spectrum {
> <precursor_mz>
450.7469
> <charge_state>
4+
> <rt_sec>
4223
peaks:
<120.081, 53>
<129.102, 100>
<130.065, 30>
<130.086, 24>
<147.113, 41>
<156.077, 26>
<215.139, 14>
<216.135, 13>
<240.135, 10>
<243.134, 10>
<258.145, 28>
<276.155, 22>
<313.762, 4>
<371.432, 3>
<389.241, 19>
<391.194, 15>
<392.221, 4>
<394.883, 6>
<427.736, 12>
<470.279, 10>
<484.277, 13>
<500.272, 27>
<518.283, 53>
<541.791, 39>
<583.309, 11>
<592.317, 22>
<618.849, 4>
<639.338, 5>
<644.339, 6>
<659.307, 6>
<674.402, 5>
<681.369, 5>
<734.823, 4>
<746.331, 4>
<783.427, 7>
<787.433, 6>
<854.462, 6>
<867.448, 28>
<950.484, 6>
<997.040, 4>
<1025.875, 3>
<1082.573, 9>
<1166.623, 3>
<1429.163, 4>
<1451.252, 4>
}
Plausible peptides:
  SKWRPQALDTVELEK (confidence 0.99)
Mods: none
Chemical formula: C80H130N22O25
Mass error: +0.4 ppm
Backbone bonds with an ion: 10 of 14
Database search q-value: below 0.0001
Species: Homo sapiens
Neutral mass: 1798.958 Da
Annotation:
147.113 y1
276.155 y2
389.241 y3
518.283 y4
216.135 b2
783.427 b6
392.221 b6++
854.462 b7
427.736 b7++
484.277 b8++
1082.573 b9
541.791 b9++
592.317 b10++
129.102 y1-H2O
130.086 y1-NH3
258.145 y2-H2O
500.272 y4-H2O
583.309 b10-H2O++
215.139 EL-CO internal
243.134 EL internal

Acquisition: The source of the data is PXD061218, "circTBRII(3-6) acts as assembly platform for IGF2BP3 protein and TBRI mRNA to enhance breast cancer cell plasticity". Sample species: Homo sapiens. Sample conditions: strain: MDA-MB-231; material: cell lysate; extract: RNA pull-down with biotinylated antisense probe, on-bead tryptic digest. Protease for the digest: trypsin. Instrument = Orbitrap Exploris 480; fragmentation = HCD.